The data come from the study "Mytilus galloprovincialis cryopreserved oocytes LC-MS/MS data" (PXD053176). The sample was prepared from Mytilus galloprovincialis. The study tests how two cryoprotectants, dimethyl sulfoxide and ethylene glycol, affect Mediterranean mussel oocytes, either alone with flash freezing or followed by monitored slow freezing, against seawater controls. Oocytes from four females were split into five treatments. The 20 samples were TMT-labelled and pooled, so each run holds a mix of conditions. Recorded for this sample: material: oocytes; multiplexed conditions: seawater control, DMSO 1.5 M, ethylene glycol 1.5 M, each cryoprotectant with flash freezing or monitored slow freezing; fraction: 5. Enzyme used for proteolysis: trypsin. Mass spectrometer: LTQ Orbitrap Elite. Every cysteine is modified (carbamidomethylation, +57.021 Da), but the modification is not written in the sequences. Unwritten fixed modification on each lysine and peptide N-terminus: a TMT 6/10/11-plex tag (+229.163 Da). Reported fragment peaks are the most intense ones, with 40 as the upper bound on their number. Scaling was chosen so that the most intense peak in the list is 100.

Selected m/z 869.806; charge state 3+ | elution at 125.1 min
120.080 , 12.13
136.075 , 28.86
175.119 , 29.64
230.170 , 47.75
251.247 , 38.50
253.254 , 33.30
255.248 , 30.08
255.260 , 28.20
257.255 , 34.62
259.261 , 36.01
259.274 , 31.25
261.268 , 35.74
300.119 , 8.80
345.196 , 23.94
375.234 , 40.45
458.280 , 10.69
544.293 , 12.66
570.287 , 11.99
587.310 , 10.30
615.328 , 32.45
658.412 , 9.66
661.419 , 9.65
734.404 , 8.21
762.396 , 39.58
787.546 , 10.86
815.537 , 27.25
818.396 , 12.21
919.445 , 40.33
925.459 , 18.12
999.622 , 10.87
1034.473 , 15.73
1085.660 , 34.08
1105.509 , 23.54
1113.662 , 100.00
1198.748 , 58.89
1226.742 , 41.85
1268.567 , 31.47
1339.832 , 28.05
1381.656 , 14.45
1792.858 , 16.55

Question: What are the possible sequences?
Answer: DLKPSNILYADTSGSPDSLR
Match confidence: 99%
Next best: nothing close

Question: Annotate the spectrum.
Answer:
- 175.119: y1
- 375.234: y3
- 587.310: y5
- 818.396: y8
- 919.445: y9
- 1034.473: y10
- 1105.509: y11
- 1268.567: y12
- 1381.656: y13
- 1792.858: y17
- 345.196: b1
- 458.280: b2
- 815.537: b3
- 999.622: b5
- 1113.662: b6
- 1226.742: b7
- 1339.832: b8
- 570.287: y5-NH3
- 661.419: b8-H2O++
- 787.546: a3
- 1198.748: a7
- 300.119: int(SPD)
- 136.075: immonium Y
- 230.170: intact tag